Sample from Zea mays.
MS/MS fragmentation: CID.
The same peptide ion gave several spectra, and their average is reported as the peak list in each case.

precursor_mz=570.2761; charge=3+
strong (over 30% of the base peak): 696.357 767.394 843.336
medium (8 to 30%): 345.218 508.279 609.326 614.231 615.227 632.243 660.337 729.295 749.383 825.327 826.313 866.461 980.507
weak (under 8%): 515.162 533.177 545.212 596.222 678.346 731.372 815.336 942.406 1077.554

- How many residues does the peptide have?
  Number of residues: 16.

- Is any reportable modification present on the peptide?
  No modification to report.

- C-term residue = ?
  Arginine, written R.

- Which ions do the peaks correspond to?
  y_3 +GIR at 345.218 | y_4 +Y at 508.279 | y_5 +T at 609.326 | y_6 +S at 696.357 | y_7 +A at 767.394 | y_8 +V at 866.461 | y_9 +N at 980.507 | y_10 +P at 1077.554 | b_5 at 545.212 | b_6 +S at 632.243 | b_7 +P at 729.295 | b_8 +N at 843.336 | b_9 +V at 942.406 | y_6-H2O at 678.346 | y_7-H2O at 749.383 | b_6-H2O at 614.231 | b_8-H2O at 825.327 | b_8-NH3 at 826.313 | a_8 at 815.336

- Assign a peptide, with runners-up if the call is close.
  VNTDDSPNVASTYGIR (confident)

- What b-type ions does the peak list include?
  b5, b6, b7, b8 and b9.

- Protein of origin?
  Thioredoxin M-type, chloroplastic (TRM1, Q41864), residues 115 to 130.